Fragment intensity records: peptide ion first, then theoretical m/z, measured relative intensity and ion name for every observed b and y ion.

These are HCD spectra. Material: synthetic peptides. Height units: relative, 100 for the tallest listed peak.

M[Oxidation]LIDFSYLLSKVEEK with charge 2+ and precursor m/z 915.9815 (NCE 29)
- [1457.752 100] = y12
- [374.211 75] = b3
- [261.127 71] = b2
- [1195.657 61] = y10
- [1342.725 49] = y11
- [719.393 41] = y6
- [1570.836 39] = y13
- [945.562 36] = y8
- [1108.625 33] = y9
- [832.477 31] = y7
- [276.155 29] = y2
- [785.922 29] = y13 2+
- [489.238 28] = b4
- [147.113 27] = y1
- [504.266 22] = y4
- [671.866 10] = y11 2+
- [729.380 9] = y12 2+
- [632.361 8] = y5
- [1555.808 7] = b13
- [636.306 6] = b5
- [405.198 6] = y3

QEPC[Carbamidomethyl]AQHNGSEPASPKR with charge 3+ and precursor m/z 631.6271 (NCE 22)
- [818.386 100] = y15 2+
- [258.108 29] = b2
- [655.389 13] = y6
- [328.198 12] = y6 2+
- [619.746 10] = b11 2+
- [590.297 4] = y11 2+
- [689.845 4] = y13 2+
- [784.431 2] = y7
- [769.860 2] = y14 2+
- [175.119 2] = y1
- [487.299 2] = y4
- [654.326 2] = y12 2+
- [392.719 2] = y7 2+

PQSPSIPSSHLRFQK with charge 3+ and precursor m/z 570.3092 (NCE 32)
- [1099.601 100] = y9
- [550.304 70] = y9 2+
- [226.119 61] = b2
- [742.404 58] = y13 2+
- [698.888 51] = y12 2+
- [313.151 31] = b3
- [1002.548 12] = y8
- [606.846 10] = y10 2+
- [497.235 10] = b5
- [828.484 10] = y6
- [691.425 10] = y5
- [147.113 9] = y1
- [806.434 8] = y14 2+
- [458.262 7] = y7 2+
- [915.516 7] = y7
- [414.746 6] = y6 2+
- [610.320 5] = b6
- [650.362 3] = y11 2+
- [578.341 3] = y4
- [422.240 2] = y3
- [501.778 2] = y8 2+